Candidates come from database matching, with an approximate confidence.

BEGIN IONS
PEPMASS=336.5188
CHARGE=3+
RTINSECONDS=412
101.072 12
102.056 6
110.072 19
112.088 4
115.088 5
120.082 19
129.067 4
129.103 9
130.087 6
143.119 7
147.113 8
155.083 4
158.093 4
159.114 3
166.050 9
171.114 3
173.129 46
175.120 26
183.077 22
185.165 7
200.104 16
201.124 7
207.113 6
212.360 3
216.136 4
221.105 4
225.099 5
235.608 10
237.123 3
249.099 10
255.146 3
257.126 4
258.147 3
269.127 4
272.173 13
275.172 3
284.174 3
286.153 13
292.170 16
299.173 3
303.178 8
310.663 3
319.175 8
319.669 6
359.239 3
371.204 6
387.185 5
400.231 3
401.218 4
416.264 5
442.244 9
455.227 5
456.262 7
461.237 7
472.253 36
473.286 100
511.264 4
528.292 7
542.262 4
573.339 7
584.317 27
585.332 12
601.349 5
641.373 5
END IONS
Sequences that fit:
  TQHIQQPR	90%
Mods: none; Chemical formula: C42H70N16O13; Calculated monoisotopic mass: 1006.5308 Da; Error: +3.7 ppm; Share of listed intensity explained: 16%; Bond coverage: 5 of 7; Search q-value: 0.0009; Source protein: Death-associated protein 1 (DAP, P51397); Precursor neutral mass: 1006.535 Da
Peak labels: Imm-Q = 101.072; Imm-H = 110.072; Imm-R-NH3 = 112.088; y1-NH3 = 158.093; y1 = 175.120; y2-NH3 = 255.146; y2 = 272.173; y3 = 400.231; y4-NH3 = 511.264; y4 = 528.292; y5 = 641.373

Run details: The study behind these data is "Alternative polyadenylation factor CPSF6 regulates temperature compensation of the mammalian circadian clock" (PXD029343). Sample species: Homo sapiens. Conditions of this sample: strain: U-2 OS; material: cells. Digestion was done with trypsin. Instrument: Q Exactive HF; fragmentation: HCD.